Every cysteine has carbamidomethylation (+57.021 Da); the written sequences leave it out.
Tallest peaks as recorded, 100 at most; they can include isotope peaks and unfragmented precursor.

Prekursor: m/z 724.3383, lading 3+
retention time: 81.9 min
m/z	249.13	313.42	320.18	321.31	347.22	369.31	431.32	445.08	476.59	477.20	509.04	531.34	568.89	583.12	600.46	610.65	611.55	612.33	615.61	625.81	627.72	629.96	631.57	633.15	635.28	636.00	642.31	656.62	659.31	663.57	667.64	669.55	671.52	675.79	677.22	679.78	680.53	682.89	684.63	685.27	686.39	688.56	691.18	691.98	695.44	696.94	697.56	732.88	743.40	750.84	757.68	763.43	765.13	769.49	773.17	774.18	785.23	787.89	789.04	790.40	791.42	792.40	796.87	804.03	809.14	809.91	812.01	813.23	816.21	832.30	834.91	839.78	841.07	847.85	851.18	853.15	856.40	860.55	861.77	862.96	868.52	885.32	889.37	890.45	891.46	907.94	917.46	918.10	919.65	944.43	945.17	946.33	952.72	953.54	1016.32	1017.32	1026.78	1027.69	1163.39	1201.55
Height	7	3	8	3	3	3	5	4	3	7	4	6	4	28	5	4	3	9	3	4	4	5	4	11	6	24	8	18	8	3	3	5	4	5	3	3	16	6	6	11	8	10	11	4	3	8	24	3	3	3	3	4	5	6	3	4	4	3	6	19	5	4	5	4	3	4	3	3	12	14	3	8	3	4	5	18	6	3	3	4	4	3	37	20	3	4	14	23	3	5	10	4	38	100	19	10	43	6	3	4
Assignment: DACIAKMVPSKPM[Oxidation]CVEAFT
ID confidence: 99%
Could also be: none in contention
Modified residues: oxidation on M13
Theoretical neutral mass: 2169.9931 Da
Error: -0.0 ppm
Intensity explained: 31%
Measured neutral mass: 2169.993 Da
Labelled peaks:
320.18 y3-H2O
347.22 b3
531.34 b5
612.33 b16+++
636.00 b17+++
659.31 b6
691.18 y12++
790.40 b7
791.42 b7 iso1
853.15 b15++
889.37 b8
890.45 b8 iso1
917.46 b16++
952.72 b17++
1026.78 b18++
1201.55 b11

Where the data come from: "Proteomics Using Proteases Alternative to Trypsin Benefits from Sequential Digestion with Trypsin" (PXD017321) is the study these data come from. The specimen is from Schizosaccharomyces pombe OY26. Recorded for this sample: strain: oy26; material: whole cell lysate; extract: in-gel digest with AspN. The digesting enzyme was Asp-N. Tandem mass spectra were obtained on LTQ Orbitrap Elite by means of CID fragmentation. The fragment scans are low resolution (about ±0.5 m/z).